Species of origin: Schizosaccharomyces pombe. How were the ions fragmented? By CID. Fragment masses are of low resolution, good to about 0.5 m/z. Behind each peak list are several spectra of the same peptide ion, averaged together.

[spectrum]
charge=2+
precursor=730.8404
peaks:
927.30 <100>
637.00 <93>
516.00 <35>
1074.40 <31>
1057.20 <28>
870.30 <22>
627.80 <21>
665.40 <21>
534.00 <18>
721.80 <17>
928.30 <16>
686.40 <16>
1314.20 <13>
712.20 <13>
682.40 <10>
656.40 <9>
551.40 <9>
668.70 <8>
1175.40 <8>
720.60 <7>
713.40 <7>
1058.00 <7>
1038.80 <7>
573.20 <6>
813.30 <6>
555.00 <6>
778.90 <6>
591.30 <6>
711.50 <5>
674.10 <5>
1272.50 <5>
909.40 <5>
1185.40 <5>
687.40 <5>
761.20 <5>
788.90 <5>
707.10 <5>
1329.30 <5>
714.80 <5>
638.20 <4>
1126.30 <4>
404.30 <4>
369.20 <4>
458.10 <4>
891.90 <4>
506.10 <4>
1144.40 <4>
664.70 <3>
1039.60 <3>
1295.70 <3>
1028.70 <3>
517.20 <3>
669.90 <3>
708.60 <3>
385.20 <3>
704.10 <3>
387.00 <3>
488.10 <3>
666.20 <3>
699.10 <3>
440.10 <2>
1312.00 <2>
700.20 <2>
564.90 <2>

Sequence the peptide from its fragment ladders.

The 2+ precursor ion, m/z 730.8404, has neutral mass 1459.666 Da.

y-ion ladder, read starting at the C-terminus, from H2O plus a proton (19.018):
y(n) 404.30: +385.28 = an unresolved gap
y(n) 551.40: +147.10 = F
y(n) 682.40: +131.00 = M
y(n) 813.30: +130.90 = M
y(n) 870.30: +57.00 = G
y(n) 927.30: +57.00 = G
y(n) 1074.40: +147.10 = F
y(n) 1175.40: +101.00 = T
y(n) 1272.50: +97.10 = P
MH+ exceeds the last y ion by 188.17, corresponding to a gap, perhaps G + M, or S + T

The b series goes from the N-terminus, and its starting value is a proton (1.007):
b(n) 387.00: +385.99 = an unresolved gap
b(n) 534.00: +147.00 = F
b(n) 591.30: +57.30 = G
b(n) 1057.20: +465.90 = an unresolved gap
b(n) 1144.40: +87.20 = S
b(n) 1314.20: +169.80 = a gap, perhaps A + V, or G + L/I
Step from the final b ion to the whole peptide (MH+ - H2O): 128.46 = K/Q

Sequence with mass gaps: [gap 188.17]PTFGGMMFS[gap 169.80](K/Q).

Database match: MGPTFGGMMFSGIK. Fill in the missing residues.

188.17: MG, 188.062 by calculation
169.80: GI, 170.106 by calculation
Whole peptide: calculated 1459.666 Da, measured 1459.666.

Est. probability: 0.99
Peak annotations: b4+ = 387.00, y4+ = 404.30, a5+ = 506.10, b5-H2O+ = 516.00, b5+ = 534.00, y5+ = 551.40, b6-H2O+ = 573.20, b6+ = 591.30, y12-H2O++ = 627.80, y12++ = 637.00, y13-H2O++ = 656.40, y13++ = 665.40, y6+ = 682.40, prec-H2O++ = 721.80, b8-H2O+ = 761.20, y7+ = 813.30, y8+ = 870.30, y9-H2O+ = 909.40, y9+ = 927.30, y9+ iso1 = 928.30, b10+ = 1057.20, b10+ iso1 = 1058.00, y10+ = 1074.40, b11-H2O+ = 1126.30, b11+ = 1144.40, y11+ = 1175.40, y12+ = 1272.50, b13+ = 1314.20